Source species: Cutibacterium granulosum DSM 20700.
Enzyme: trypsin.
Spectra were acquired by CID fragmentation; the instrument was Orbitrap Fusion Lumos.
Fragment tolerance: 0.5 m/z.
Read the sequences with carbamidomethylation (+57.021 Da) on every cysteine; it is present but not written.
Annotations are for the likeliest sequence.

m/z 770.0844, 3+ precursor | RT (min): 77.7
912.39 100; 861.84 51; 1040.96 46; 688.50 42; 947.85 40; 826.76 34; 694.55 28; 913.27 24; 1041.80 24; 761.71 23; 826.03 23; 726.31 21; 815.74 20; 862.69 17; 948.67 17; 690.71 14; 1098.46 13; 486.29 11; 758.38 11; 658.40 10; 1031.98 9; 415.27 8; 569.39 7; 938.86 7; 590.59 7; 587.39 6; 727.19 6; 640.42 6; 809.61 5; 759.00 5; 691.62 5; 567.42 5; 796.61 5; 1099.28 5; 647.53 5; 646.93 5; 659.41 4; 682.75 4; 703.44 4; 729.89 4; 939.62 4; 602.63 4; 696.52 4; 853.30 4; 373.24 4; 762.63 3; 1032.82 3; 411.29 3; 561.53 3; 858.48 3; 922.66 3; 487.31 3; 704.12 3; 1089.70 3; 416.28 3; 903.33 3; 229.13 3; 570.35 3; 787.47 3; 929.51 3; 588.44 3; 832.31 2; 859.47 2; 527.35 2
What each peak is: {"411.29": "y3", "567.42": "y5", "696.52": "y6", "809.61": "y7", "922.66": "y8", "590.59": "y11^2", "646.93": "y12^2", "690.71": "y13^2", "726.31": "y14^2", "761.71": "y15^2", "826.03": "y16^2", "861.84": "y17^2", "912.39": "y18^2", "947.85": "y19^2", "1040.96": "y20^2", "1098.46": "y21^2", "229.13": "b2", "415.27": "b3", "486.29": "b4", "587.39": "b5", "658.40": "b6", "787.47": "b7", "858.48": "b8", "929.51": "b9", "640.42": "b6-H2O", "1031.98": "y20-H2O^2 or y20-NH3^2", "416.28": "b3 isotope", "487.31": "b4 isotope", "588.44": "b5 isotope", "659.41": "b6 isotope"}
Potential peptides:
1. IDWATAEAASLGSLLIEGVHVR	0.99
Calculated monoisotopic mass: 2307.2223 Da; Precursor error: +3.9 ppm; Bond coverage: 16 of 21; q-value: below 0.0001; Protein: Alpha-ketoglutarate decarboxylase (kgd, U1F1W3); Order taken from the database: G12-L14, G18-V19, H20-R22